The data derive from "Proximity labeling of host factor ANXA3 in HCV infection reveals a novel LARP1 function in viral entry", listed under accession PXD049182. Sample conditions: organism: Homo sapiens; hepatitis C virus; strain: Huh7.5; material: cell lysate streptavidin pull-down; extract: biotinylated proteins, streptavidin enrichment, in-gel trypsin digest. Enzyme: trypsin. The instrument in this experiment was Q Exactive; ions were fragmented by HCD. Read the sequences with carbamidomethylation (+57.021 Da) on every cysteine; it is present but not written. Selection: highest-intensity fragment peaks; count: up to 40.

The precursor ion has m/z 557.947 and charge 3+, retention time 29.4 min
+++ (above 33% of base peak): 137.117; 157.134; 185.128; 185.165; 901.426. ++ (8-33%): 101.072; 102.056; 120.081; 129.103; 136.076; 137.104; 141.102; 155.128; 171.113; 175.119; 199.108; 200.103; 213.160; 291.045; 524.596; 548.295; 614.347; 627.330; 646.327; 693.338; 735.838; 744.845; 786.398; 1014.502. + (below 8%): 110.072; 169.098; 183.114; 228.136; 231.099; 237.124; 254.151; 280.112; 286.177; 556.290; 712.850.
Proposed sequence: TPAQYDASELK(+8)ASM(ox)K(+8) (prob. 40%); another sequence or form (prob. 60%)
Ion assignments: 101.072 Imm-Q, 102.056 Imm-E, 136.076 Imm-Y, 137.117 y1-18, 155.128 y1, 171.113 a2, 199.108 b2, 556.290 y10(2+), 693.338 y12-17(2+)